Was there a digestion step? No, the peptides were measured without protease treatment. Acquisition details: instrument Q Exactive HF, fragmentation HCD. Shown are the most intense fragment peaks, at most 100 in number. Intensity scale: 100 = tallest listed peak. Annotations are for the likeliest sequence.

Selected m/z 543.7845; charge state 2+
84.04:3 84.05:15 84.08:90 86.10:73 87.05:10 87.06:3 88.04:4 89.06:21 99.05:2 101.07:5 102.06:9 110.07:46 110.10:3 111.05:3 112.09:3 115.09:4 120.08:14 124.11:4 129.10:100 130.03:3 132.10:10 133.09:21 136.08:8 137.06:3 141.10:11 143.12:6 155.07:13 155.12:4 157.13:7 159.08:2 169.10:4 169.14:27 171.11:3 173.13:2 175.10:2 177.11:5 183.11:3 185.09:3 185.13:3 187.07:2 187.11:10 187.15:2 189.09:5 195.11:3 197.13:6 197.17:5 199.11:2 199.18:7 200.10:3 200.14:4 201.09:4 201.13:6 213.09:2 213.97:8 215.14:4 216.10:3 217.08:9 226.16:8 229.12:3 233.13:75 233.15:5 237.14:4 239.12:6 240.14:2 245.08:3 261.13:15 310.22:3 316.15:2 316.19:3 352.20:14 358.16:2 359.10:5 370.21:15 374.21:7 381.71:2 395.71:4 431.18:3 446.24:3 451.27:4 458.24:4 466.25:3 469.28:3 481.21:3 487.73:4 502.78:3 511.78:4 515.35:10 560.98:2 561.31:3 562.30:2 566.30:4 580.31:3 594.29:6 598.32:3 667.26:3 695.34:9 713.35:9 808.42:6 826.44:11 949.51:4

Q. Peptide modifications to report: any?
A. Yes, it carries oxidation on M1.

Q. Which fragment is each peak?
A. 132.10 y(1) +I, 233.15 y(2) +T, 370.21 y(3) +H, 469.28 y(4) +V, 598.32 y(5) +E, 713.35 y(6) +D, 826.44 y(7) +L, 261.13 b(2) +M(+15.99)I, 374.21 b(3) +L, 215.14 y(2)-H2O, 352.20 y(3)-H2O, 451.27 y(4)-H2O, 580.31 y(5)-H2O, 695.34 y(6)-H2O, 808.42 y(7)-H2O, 197.13 b(2)-CH4SO, 310.22 b(3)-CH4SO, 233.13 a(2), 511.78 prec-CH4SO++, 358.16 internal LDE, 481.21 internal DEVH, 84.05 imm(E-H2O), 86.10 imm(L/I), 88.04 imm(D), 102.06 imm(E), 110.07 imm(H)

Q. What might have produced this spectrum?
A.
1. M(+15.99)ILDEVHTI | near certain, 99%